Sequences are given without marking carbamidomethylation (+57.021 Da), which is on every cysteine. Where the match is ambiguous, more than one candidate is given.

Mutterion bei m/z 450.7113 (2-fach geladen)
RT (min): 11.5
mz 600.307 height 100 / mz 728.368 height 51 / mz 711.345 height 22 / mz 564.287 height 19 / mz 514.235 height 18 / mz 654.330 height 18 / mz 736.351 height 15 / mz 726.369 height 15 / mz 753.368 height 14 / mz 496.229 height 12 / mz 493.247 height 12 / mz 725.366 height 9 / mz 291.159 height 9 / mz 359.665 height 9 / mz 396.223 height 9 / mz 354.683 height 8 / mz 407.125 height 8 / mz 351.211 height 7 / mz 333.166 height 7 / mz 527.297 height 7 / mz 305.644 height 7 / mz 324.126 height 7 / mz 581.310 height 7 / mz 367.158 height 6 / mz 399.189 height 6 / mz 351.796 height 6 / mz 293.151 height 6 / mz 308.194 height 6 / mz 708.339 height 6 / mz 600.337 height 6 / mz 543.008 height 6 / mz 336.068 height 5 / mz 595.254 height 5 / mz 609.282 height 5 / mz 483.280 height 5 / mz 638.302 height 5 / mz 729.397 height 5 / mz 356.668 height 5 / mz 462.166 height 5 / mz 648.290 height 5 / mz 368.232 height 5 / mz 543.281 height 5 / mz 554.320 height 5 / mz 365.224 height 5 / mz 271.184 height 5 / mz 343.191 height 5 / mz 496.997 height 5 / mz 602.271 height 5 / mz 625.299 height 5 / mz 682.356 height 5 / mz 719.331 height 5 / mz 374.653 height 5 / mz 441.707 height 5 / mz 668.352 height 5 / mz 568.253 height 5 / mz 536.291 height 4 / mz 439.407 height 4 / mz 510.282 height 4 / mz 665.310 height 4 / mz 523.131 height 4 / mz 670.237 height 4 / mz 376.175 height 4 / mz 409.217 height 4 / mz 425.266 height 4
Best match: GDQGRPAAE (0.99)
Modified residues: none | Precursor error: -1.8 ppm | Bond coverage: 5 of 8 | Protein: 5-methyltetrahydropteroyltriglutamate--homocysteine methyltransferase (metE, Q9AAW1) | Location: 102-110 | Protein's organism: Caulobacter vibrioides | Measured neutral mass: 899.408 Da | Termini: one end was not made by the enzyme | Residues whose order the peaks leave open: G1-D2, P6-A8
Marked peaks: 441.707 p-H2O 2+; 496.229 b5-H2O; 514.235 b5; 543.281 y5; 600.307 y6; 665.310 b7-NH3; 711.345 y7-NH3; 725.366 a8; 728.368 y7; 736.351 b8-NH3; 753.368 b8

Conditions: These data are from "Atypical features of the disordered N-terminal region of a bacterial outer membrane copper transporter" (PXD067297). Organism: Caulobacter vibrioides NA1000. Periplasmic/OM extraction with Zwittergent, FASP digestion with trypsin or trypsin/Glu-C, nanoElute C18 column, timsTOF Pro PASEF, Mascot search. Sample conditions: strain: NA1000; medium: PYE. Digest: trypsin. The instrument in this experiment was timsTOF Pro.